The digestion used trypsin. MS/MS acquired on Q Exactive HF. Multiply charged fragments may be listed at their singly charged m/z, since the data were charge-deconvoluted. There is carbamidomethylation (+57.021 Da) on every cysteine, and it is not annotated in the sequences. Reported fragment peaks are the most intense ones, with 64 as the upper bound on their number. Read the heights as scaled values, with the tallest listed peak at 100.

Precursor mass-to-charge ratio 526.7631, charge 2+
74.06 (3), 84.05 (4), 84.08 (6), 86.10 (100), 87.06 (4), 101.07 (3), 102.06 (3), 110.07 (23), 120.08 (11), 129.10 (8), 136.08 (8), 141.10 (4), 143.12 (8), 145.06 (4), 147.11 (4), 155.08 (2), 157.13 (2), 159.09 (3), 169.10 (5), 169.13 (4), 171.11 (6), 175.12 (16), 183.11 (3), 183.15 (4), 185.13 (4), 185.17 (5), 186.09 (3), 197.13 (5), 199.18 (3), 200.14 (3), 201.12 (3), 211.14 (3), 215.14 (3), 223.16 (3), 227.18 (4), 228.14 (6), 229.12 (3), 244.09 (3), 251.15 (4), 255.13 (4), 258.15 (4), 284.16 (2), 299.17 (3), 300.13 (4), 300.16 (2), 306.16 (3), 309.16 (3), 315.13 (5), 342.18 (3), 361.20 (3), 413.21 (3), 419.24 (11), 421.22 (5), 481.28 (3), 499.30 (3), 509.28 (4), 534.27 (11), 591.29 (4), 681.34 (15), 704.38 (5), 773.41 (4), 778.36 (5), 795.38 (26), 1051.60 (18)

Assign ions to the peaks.
y1 +R 175.12, y2 +M 306.16, y3 +I 419.24, y4 +D 534.27, y5 +F 681.34, y6 +N 795.38, b2 +SG 145.06, b3 +L 258.15, y6-NH3 778.36, internal-GL-CO 143.12, internal-GL 171.11, internal-LN-CO 200.14, internal-DI-CO 201.12, internal-LN 228.14, internal-DI 229.12, immonium L/I 86.10, immonium N 87.06, immonium F 120.08

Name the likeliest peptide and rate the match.
#1 SGLNFDIMR, 0.99

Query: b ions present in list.
b2 and b3.

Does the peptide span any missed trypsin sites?
None present.